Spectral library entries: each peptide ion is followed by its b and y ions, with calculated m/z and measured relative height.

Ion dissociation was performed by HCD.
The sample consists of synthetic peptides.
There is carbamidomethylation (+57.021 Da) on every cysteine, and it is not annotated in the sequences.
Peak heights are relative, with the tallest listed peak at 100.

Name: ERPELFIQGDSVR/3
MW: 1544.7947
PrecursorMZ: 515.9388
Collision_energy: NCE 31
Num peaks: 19
175.119 54 y1
267.138 6 y5++
274.187 7 y2
286.151 16 b2
331.167 4 y6++
361.219 23 y3
383.204 6 b3
386.703 6 b6++
387.709 3 y7++
443.245 3 b7++
476.246 6 y4
512.246 15 b4
533.268 86 y5
625.330 67 b5
661.326 90 y6
772.399 100 b6
774.410 26 y7
885.483 29 b7
921.479 4 y8

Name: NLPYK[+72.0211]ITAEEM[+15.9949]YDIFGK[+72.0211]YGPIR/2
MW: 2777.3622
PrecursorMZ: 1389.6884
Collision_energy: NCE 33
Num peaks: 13
175.119 100 y1
228.134 29 b2
325.187 57 b3
385.256 23 y3
442.277 80 y4
605.341 62 y5
688.366 34 b5
805.457 24 y6
862.478 72 y7
1009.547 72 y8
1122.631 89 y9
1237.658 42 y10
1400.721 31 y11

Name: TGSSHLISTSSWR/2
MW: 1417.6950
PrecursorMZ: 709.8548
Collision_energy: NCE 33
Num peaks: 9
159.076 7 b2
175.119 25 y1
470.199 26 b5
543.788 11 y9++
583.283 32 b6
723.342 66 y6
836.426 100 y7
949.510 54 y8
1086.569 10 y9

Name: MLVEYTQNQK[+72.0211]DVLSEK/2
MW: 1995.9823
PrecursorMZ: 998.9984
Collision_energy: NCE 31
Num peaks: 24
147.113 40 y1
245.132 100 b2
276.155 7 y2
344.200 49 b3
363.187 60 y3
473.243 17 b4
476.271 56 y4
575.340 19 y5
636.306 6 b5
654.319 1 b10++
681.349 2 y11++
690.367 28 y6
737.354 5 b6
890.483 25 y7
925.946 6 b15++
1018.542 12 y8
1107.514 3 b9
1132.584 27 y9
1260.643 3 y10
1307.630 1 b10
1361.691 33 y11
1524.754 27 y12
1653.797 7 y13
1865.949 3 y15

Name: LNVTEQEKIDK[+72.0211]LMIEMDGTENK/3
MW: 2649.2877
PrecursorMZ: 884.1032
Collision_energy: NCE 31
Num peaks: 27
147.113 31 y1
228.134 100 b2
261.156 11 y2
327.203 16 b3
390.198 7 y3
428.250 4 b4
491.246 19 y4
548.267 16 y5
663.294 18 y6
685.352 1 b6
685.862 13 b11++
742.404 9 b12++
794.335 37 y7
814.394 16 b7
918.958 7 y15++
923.378 29 y8
994.508 7 b16++
1036.462 26 y9
1055.573 9 b9
1162.553 33 y19++
1167.502 17 y10
1170.600 5 b10
1195.577 5 b20++
1252.598 3 b21++
1280.586 1 y11
1480.702 2 y12
1483.800 1 b12

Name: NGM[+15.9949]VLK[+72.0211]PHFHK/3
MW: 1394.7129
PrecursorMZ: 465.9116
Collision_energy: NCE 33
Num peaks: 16
147.113 20 y1
172.072 13 b2
284.172 17 y2
319.107 14 b3
333.180 8 y5++
418.175 3 b4
431.240 23 y3
433.238 27 y6++
489.780 13 y7++
539.314 13 y8++
568.299 20 y4
665.352 100 y5
731.376 3 b6
865.468 23 y6
978.552 12 y7
1077.620 6 y8

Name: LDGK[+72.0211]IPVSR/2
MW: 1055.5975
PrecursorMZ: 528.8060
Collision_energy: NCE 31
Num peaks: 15
175.119 18 y1
229.118 22 b2
229.640 1 y4++
262.151 6 y2
348.700 1 b6++
361.219 2 y3
386.240 1 y6++
414.751 1 y7++
458.272 100 y4
486.256 13 b4
571.356 33 y5
599.340 1 b5
771.472 2 y6
828.494 17 y7
943.521 12 y8

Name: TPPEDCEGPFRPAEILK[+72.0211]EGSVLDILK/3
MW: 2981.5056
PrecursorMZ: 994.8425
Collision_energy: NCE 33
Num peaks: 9
147.113 100 y1
187.144 29 y3++
199.108 56 b2
260.197 50 y2
373.281 23 y3
488.308 14 y4
601.392 14 y5
844.514 22 y8
973.556 14 y9